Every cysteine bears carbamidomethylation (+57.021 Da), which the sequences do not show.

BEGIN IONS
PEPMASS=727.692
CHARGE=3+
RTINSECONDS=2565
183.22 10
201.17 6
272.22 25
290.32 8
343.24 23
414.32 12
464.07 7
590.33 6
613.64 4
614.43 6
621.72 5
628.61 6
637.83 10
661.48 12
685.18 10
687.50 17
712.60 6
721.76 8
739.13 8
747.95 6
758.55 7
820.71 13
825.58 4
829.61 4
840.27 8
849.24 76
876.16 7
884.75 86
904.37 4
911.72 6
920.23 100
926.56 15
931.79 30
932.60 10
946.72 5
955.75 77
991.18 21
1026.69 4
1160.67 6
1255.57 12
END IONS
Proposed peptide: [+42.0106]-SAAAAAGYCRPHPAAPGSTLGR
Posterior probability: 0.99
Explained intensity: 83% | Cleavages seen: 13 of 21 | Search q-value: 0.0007 | Protein match: Eukaryotic translation initiation factor 4E-binding protein 1 (EIF4EBP1, A0A6J0T4A9) | Precursor neutral mass: 2180.054 Da | Residues whose order the peaks leave open: Y8-R10, P11-H12, G17-R22
What each peak is: 920.23 is y18^2+ | 884.75 is y17^2+ | 955.75 is y19^2+ | 849.24 is y16^2+ | 272.22 is b3 | 343.24 is b4 | 991.18 is y20^2+ | 687.50 is y7 | 926.56 is y10 | 820.71 is y15^2+ | 414.32 is b5 | 1255.57 is b12 | 661.48 is y20^3+ | 183.22 is b2-H2O | 721.76 is prec-H2O^3+ | 758.55 is y8 | 464.07 is y10^2+ | 590.33 is y6 | 712.60 is b14^2+ | 747.95 is b15^2+ | 1160.67 is y12 | 201.17 is b2 | 628.61 is b12^2+ | 946.72 is y19-H2O^2+ | 829.61 is y9 | 1026.69 is y21^2+

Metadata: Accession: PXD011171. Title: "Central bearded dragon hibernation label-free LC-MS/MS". organism=Pogona vitticeps. The protease used was trypsin. MS used: Orbitrap Fusion Lumos. MS2 resolution: low (0.5 m/z tolerance).